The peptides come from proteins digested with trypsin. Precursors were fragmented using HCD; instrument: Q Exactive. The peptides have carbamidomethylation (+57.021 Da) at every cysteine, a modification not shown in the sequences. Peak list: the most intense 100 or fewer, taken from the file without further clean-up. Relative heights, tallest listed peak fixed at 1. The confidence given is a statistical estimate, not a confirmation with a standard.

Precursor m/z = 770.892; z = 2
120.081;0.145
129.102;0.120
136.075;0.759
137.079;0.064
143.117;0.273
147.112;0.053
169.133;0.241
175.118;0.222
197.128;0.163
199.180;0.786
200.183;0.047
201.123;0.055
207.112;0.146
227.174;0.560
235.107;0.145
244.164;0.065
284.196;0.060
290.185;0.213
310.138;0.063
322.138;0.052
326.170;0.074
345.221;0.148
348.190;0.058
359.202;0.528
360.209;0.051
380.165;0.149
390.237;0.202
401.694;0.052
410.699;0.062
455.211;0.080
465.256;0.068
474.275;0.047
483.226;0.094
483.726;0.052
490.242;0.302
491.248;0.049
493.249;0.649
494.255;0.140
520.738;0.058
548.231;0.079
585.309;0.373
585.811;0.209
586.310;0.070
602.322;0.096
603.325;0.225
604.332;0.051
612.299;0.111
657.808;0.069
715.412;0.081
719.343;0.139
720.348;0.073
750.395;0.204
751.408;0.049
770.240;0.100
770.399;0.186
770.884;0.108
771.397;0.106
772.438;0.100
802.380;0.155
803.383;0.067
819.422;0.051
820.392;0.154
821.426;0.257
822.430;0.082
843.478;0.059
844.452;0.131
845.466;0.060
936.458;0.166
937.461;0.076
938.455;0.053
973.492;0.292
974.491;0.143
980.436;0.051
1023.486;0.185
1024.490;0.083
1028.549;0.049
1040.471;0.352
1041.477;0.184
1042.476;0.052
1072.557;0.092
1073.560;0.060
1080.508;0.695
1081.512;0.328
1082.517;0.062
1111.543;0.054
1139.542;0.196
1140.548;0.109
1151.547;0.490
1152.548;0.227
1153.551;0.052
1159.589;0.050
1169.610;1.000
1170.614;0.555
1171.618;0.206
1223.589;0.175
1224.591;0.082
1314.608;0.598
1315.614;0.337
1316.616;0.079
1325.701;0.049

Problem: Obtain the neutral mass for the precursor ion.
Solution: Applying (m/z − 1.00728) × 2 yields 1539.769 Da.

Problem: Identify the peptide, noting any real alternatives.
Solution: LIYAGSDAFLMPSR
Conf.: high, 99%

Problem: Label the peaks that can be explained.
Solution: y1 = 175.118 | y3 = 359.202 | y4 = 490.242 | y5 = 603.325 | y6 = 750.395 | y7 = 821.426 | y8 = 936.458 | y9 = 1023.486 | y10 = 1080.508 | y11 = 1151.547 | y12 = 1314.608 | y12++ = 657.808 | b2 = 227.174 | b3 = 390.237 | a2 = 199.180 | int YA-CO = 207.112 | int YA = 235.107 | int IYA = 348.190 | imm. F = 120.081 | imm. Y = 136.075 | imm. Y 13C = 137.079 | a2 13C = 200.183 | y3 13C = 360.209 | y4 13C = 491.248 | y5 13C = 604.332 | y7 13C = 822.430 | y8 13C = 937.461 | y9 13C = 1024.490 | y10 13C = 1081.512 | y10 13C2 = 1082.517 | y11 13C = 1152.548 | y11 13C2 = 1153.551 | y12 13C = 1315.614 | y12 13C2 = 1316.616

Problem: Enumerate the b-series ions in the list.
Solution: b2 and b3.